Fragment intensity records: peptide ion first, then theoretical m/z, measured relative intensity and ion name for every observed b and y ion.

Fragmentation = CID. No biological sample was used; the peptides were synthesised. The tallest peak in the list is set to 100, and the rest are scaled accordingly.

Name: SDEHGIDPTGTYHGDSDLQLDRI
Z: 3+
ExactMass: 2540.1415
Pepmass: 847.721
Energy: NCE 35
mass_to_charge: [894.432, 754.300, 1036.998, 1131.564, 951.945, 952.401, 757.457, 634.815, 1008.487, 959.516, 716.347, 705.800, 734.310, 639.273, 791.824, 1127.480, 892.853, 1268.623, 469.168, 403.230, 1074.543, 644.373, 1273.533, 795.381, 288.203, 526.189, 1105.527, 1069.967, 1013.425, 516.314, 766.871, 872.484, 949.395, 1009.422, 1110.470, 1431.686, 637.270, 851.353, 1467.614, 555.739, 379.232, 1787.856, 480.261, 505.215, 1170.049, 332.109, 1410.592, 1227.562, 566.286, 1532.734, 320.140, 1205.531, 426.180, 1902.883, 1589.755]
rel_int: [100, 44, 44, 22, 20, 20, 18, 13, 11, 9, 9, 9, 9, 9, 8, 8, 8, 7, 6, 5, 5, 5, 4, 4, 4, 4, 4, 4, 3, 3, 3, 3, 3, 3, 2, 2, 1, 1, 1, 1, 1, 1, 1, 1, 1, 1, 1, 1, 1, 1, 1, 1, 1, 1, 1]
ion: ["y16^2", "b7", "y19^2", "y10", "y17^2", "b9", "y6", "y11^2", "y18^2", "y8", "y12^2", "b13^2", "b14^2", "b6", "b15^2", "b21^2", "b17^2", "y11", "b4", "y3", "y9", "y5", "b12", "y14^2", "y2", "b5", "y20^2", "b20^2", "b19^2", "y4", "y13^2", "y7", "b18^2", "b10", "b11", "y12", "b12^2", "b8", "b14", "b11^2", "y6^2", "y16", "y8^2", "b10^2", "y21^2", "b3", "b13", "y22^2", "y10^2", "y13", "b6^2", "b22^2", "b8^2", "y17", "y14"]

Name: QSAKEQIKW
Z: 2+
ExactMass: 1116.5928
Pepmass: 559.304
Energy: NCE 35
mass_to_charge: [457.259, 333.192, 785.415, 205.097, 544.273, 913.510, 446.276, 703.377, 495.274, 672.331, 902.509, 393.211, 451.758, 574.335, 216.098, 287.135, 831.472, 416.240, 415.230, 352.192, 287.671, 208.119, 989.541]
rel_int: [100, 62, 46, 44, 32, 29, 28, 22, 21, 21, 20, 16, 15, 12, 12, 9, 8, 7, 7, 4, 2, 2, 2]
ion: ["b8^2", "y2", "b7", "y1", "b5", "b8", "y3", "y5", "y8^2", "b6", "y7", "b7^2", "y7^2", "y4", "b2", "b3", "y6", "y6^2", "b4", "y5^2", "y4^2", "b4^2", "y8"]

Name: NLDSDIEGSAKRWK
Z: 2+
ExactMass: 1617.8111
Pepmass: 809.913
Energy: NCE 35
mass_to_charge: [638.836, 832.479, 1074.605, 961.521, 696.349, 736.860, 537.806, 489.293, 688.425, 752.891, 545.220, 1391.691, 787.347, 617.388, 1286.634, 1276.664, 775.457, 1189.632, 658.304, 595.320, 643.820, 343.161, 333.192, 1130.532, 430.193, 1002.437, 481.264, 931.400, 565.770, 1472.713, 844.368, 228.134, 416.743, 1504.775]
rel_int: [100, 72, 51, 51, 43, 39, 23, 19, 18, 18, 17, 16, 15, 14, 13, 13, 12, 11, 10, 9, 9, 8, 7, 5, 5, 4, 3, 3, 3, 1, 1, 1, 1, 1]
ion: ["y11^2", "y7", "y9", "y8", "y12^2", "b13^2", "y9^2", "y3", "y5", "y13^2", "b5", "y12", "b7", "y4", "b12", "y11", "y6", "y10", "b6", "y10^2", "b12^2", "b3", "y2", "b11", "b4", "b10", "y8^2", "b9", "b11^2", "b13", "b8", "b2", "y7^2", "y13"]

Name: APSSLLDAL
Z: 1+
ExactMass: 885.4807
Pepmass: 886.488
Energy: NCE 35
mass_to_charge: [755.393, 684.356, 569.329, 456.245, 631.366, 815.451, 544.334, 718.398, 343.161, 431.250, 256.129, 318.166]
rel_int: [100, 89, 38, 16, 5, 4, 3, 2, 1, 1, 1, 1]
ion: ["b8", "b7", "b6", "b5", "y6", "y8", "y5", "y7", "b4", "y4", "b3", "y3"]

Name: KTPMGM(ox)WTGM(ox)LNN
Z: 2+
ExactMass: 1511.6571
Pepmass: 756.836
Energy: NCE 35
mass_to_charge: [690.809, 1283.522, 1266.568, 949.427, 1153.484, 848.379, 633.788, 665.292, 662.300, 851.372, 1055.428, 564.245, 577.246, 360.188, 247.104, 458.243, 230.150, 1006.448, 998.407, 507.223, 515.265, 1186.469, 1384.569, 1380.611, 327.203, 503.728, 475.217]
rel_int: [100, 48, 43, 34, 30, 25, 19, 19, 18, 18, 18, 15, 8, 8, 8, 7, 7, 7, 7, 4, 4, 3, 2, 2, 1, 1, 1]
ion: ["b12^2", "y11", "b11", "b8", "b10", "b7", "b11^2", "y6", "b6", "y7", "y9", "y5", "b10^2", "y3", "y2", "b4", "b2", "b9", "y8", "y4", "b5", "y10", "y12", "b12", "b3", "b9^2", "b8^2"]

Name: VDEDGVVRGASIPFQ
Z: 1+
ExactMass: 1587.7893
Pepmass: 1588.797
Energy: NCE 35
mass_to_charge: [1130.632, 1374.701, 1442.727, 1245.659, 1085.522, 1198.606, 1295.659, 870.432, 1489.728, 998.490, 615.262, 875.473, 1073.610, 714.330, 504.282, 974.542, 662.351, 719.372]
rel_int: [100, 72, 13, 8, 6, 4, 4, 2, 2, 1, 1, 1, 1, 1, 1, 1, 1, 1]
ion: ["y11", "y13", "b14", "y12", "b11", "b12", "b13", "b8", "y14", "b10", "b6", "y8", "y10", "b7", "y4", "y9", "y6", "y7"]

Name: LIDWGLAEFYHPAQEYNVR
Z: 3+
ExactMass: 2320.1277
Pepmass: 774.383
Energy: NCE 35
mass_to_charge: [1047.987, 897.434, 812.381, 990.474, 898.467, 868.923, 712.341, 976.485, 698.387, 557.275, 342.202, 528.282, 585.303, 757.377, 1104.529, 638.807, 488.746, 680.336, 1045.535, 227.175, 673.332, 551.294, 274.187, 1208.599, 879.432, 808.395, 1113.544, 1345.658, 967.460, 1074.015, 388.230, 440.220, 885.928, 821.407, 276.150, 1276.607, 1423.675, 1552.718, 1024.481, 721.859]
rel_int: [100, 46, 32, 24, 16, 14, 12, 6, 6, 5, 4, 3, 3, 3, 2, 2, 2, 2, 1, 1, 1, 1, 1, 1, 1, 1, 1, 1, 1, 1, 1, 1, 1, 1, 1, 1, 1, 1, 1, 1]
ion: ["y17^2", "y15^2", "y13^2", "y16^2", "b8", "y14^2", "y11^2", "y8", "b6", "y9^2", "b3", "b4", "b5", "b13^2", "y18^2", "y10^2", "y8^2", "y5", "b9", "b2", "b11^2", "y4", "y2", "b10", "y7", "y6", "y9", "b11", "b16^2", "b18^2", "y3", "y7^2", "b15^2", "b14^2", "y4^2", "y10", "y11", "y12", "b17^2", "b12^2"]

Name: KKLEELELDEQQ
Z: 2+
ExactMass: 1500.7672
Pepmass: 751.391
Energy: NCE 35
mass_to_charge: [678.356, 1098.604, 983.577, 870.493, 1227.647, 1355.705, 741.451, 632.289, 628.366, 614.327, 549.806, 257.197, 874.415, 499.324, 687.343, 519.205, 275.135, 1003.458, 1373.679, 370.281, 761.331, 404.178, 1245.584, 1132.500, 371.229, 492.292, 435.750]
rel_int: [100, 77, 55, 53, 43, 40, 34, 22, 18, 16, 15, 14, 12, 11, 9, 9, 7, 6, 6, 6, 6, 6, 5, 3, 2, 2, 1]
ion: ["b11^2", "b9", "b8", "b7", "b10", "b11", "b6", "y5", "b5", "b10^2", "b9^2", "b2", "y7", "b4", "y11^2", "y4", "y2", "y8", "y11", "b3", "y6", "y3", "y10", "y9", "b6^2", "b8^2", "b7^2"]

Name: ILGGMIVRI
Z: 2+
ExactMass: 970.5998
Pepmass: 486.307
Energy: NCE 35
mass_to_charge: [420.760, 745.439, 284.197, 429.765, 373.223, 472.259, 227.175, 840.512, 387.271, 316.202, 500.355, 858.523, 585.343, 288.203, 631.396, 688.417, 684.411, 341.218]
rel_int: [100, 76, 72, 54, 46, 44, 38, 31, 22, 20, 15, 10, 9, 8, 8, 6, 5, 2]
ion: ["b8^2", "y7", "b3", "y8^2", "y7^2", "b5", "b2", "b8", "y3", "y5^2", "y4", "y8", "b6", "y2", "y5", "y6", "b7", "b4"]

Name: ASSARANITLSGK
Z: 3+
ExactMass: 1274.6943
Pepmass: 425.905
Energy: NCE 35
mass_to_charge: [559.320, 602.836, 515.804, 505.298, 159.076, 404.250, 386.209, 493.275, 402.235, 480.285, 291.166, 565.302, 253.153, 618.382, 658.327, 309.695, 329.667, 436.733, 544.284, 536.791, 473.247, 246.108, 771.411, 237.127, 147.113, 204.134, 803.462, 317.146, 366.716, 872.458, 202.629, 146.087]
rel_int: [100, 24, 14, 12, 11, 10, 7, 5, 5, 4, 4, 3, 2, 2, 2, 2, 1, 1, 1, 1, 1, 1, 1, 1, 1, 1, 1, 1, 1, 1, 1, 1]
ion: ["y11^2", "y12^2", "y10^2", "y5", "b2", "y4", "b8^2", "b10^2", "y8^2", "y9^2", "y3", "b12^2", "y5^2", "y6", "b7", "y6^2", "b7^2", "b9^2", "b6", "b11^2", "b5", "b3", "b8", "b5^2", "y1", "y2", "y8", "b4", "y7^2", "b9", "y4^2", "y3^2"]

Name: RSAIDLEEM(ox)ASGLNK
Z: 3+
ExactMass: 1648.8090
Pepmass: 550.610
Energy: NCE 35
mass_to_charge: [531.250, 752.359, 518.293, 589.330, 785.415, 566.769, 695.338, 457.733, 610.285, 431.261, 736.366, 433.208, 656.373, 393.211, 543.289, 261.156, 865.408, 368.687, 914.458, 638.796, 428.262, 703.845, 611.785, 328.690, 497.729, 374.240, 244.140, 668.327, 272.148, 994.451, 295.169, 315.178, 1276.584, 216.134, 1107.535, 1061.493, 1219.562, 1132.530, 554.271, 1222.562]
rel_int: [100, 76, 69, 48, 44, 41, 41, 38, 37, 37, 33, 33, 32, 24, 23, 22, 19, 18, 14, 11, 11, 10, 9, 9, 8, 7, 6, 4, 3, 3, 2, 2, 1, 1, 1, 1, 1, 1, 1, 1]
ion: ["b9^2", "b14^2", "y5", "y6", "b7", "b10^2", "b13^2", "b8^2", "b11^2", "y4", "y7", "y8^2", "b6", "b7^2", "b5", "y2", "y8", "y7^2", "b8", "b12^2", "b4", "y13^2", "y11^2", "b6^2", "y9^2", "y3", "b2", "y12^2", "b5^2", "y9", "y6^2", "b3", "b12", "y4^2", "y10", "b9", "b11", "b10", "y10^2", "y11"]